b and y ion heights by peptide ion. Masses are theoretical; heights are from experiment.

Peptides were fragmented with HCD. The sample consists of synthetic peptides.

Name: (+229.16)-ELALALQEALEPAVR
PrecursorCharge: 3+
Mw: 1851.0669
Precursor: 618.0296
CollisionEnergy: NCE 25
Mz: [175.119, 221.642, 345.224, 442.277, 506.775, 543.334, 571.320, 656.418, 684.404, 727.455, 755.441, 840.539, 884.484, 968.598, 1012.542, 1097.640, 1168.677]
RelativeIntensity: [5, 2, 2, 55, 5, 6, 34, 28, 47, 100, 45, 45, 44, 9, 17, 2, 6]
annotation: ["y(1)", "y(4)++", "y(3)", "y(4)", "y(9)++", "b(3)", "y(5)", "b(4)", "y(6)", "b(5)", "y(7)", "b(6)", "y(8)", "b(7)", "y(9)", "b(8)", "b(9)"]

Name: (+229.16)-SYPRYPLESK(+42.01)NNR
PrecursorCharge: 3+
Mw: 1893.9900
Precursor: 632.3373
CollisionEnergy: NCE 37
Mz: [175.119, 289.162, 317.202, 367.213, 403.205, 448.745, 480.266, 500.265, 553.813, 573.310, 618.335, 660.342, 661.851, 708.373, 733.419, 746.904, 789.385, 789.905, 803.925, 860.946, 902.469, 999.522, 1162.585]
RelativeIntensity: [79, 10, 31, 89, 19, 16, 100, 12, 11, 13, 56, 76, 28, 16, 28, 17, 65, 12, 18, 27, 30, 81, 22]
annotation: ["y(1)", "y(2)", "b(1)", "b(4)++", "y(3)", "b(5)++", "b(2)", "y(8)++", "b(7)++", "y(4)", "b(8)++", "y(5)", "b(9)++", "y(11)++", "b(4)", "b(10)++", "y(6)", "y(12)++", "b(11)++", "b(12)++", "y(7)", "y(8)", "y(9)"]

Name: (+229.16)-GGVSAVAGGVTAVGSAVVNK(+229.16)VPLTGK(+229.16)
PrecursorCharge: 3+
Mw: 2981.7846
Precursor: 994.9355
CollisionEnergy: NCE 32
Mz: [287.192, 344.213, 376.276, 433.297, 443.282, 530.314, 600.908, 601.351, 647.429, 657.929, 700.419, 707.463, 744.482, 756.997, 771.456, 792.516, 828.478, 836.032, 843.550, 864.543, 885.499, 914.077, 949.596, 984.568, 1000.119, 1049.654, 1070.628, 1078.164, 1085.615, 1106.675, 1120.162, 1142.194, 1156.652, 1191.728, 1200.808, 1225.231, 1227.246, 1255.721, 1270.762, 1275.755, 1304.265, 1312.742, 1314.851, 1399.774, 1470.811, 1512.988, 1569.880, 1584.025, 1668.948, 1671.057, 1728.078]
RelativeIntensity: [2, 3, 5, 11, 11, 8, 6, 15, 2, 14, 27, 16, 100, 9, 21, 5, 8, 6, 20, 17, 11, 8, 8, 18, 13, 3, 47, 6, 6, 23, 82, 21, 8, 9, 5, 6, 4, 10, 9, 4, 1, 3, 12, 2, 2, 4, 3, 1, 3, 1, 4]
annotation: ["b(1)", "b(2)", "y(1)", "y(2)", "b(3)", "b(4)", "y(7)++", "b(5)", "y(4)", "y(8)++", "b(6)", "y(9)++", "y(5)", "y(10)++", "b(7)", "y(11)++", "b(8)", "y(12)++", "y(6)", "y(13)++", "b(9)", "y(14)++", "y(15)++", "b(10)", "y(16)++", "y(17)++", "b(20)++", "y(18)++", "b(11)", "y(19)++", "b(21)++", "y(20)++", "b(12)", "y(21)++", "y(7)", "b(23)++", "y(22)++", "b(13)", "y(23)++", "b(24)++", "b(25)++", "b(14)", "y(8)", "b(15)", "b(16)", "y(10)", "b(17)", "y(11)", "b(18)", "y(12)", "y(13)"]